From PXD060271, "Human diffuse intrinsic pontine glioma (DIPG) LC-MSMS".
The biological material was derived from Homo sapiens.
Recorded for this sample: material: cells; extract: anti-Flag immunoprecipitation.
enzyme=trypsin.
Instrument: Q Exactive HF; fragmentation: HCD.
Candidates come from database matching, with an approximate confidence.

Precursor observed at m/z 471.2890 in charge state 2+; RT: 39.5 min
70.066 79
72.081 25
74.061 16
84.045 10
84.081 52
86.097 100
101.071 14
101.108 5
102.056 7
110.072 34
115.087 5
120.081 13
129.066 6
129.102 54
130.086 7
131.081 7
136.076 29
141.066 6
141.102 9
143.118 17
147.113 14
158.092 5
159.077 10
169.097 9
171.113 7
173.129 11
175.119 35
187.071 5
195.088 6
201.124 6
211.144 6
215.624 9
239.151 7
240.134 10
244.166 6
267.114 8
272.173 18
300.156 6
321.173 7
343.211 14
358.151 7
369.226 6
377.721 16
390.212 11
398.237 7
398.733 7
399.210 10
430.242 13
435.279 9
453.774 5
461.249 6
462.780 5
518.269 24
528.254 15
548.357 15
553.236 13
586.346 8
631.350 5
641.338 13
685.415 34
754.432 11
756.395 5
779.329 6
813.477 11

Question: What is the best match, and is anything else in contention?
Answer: KQHIFLR
Confidence in the match: 99%

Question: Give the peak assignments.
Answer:
y1 +R: 175.119
y4 +IFL: 548.357
y5 +H: 685.415
y5^2+: 343.211
y6 +Q: 813.477
y1-17: 158.092
b2-18: 239.151
b2-17: 240.134
a1: 101.108
immonium Q-17: 84.045
immonium K-17: 84.081
immonium L/I: 86.097
immonium Q: 101.071
immonium H: 110.072
immonium F: 120.081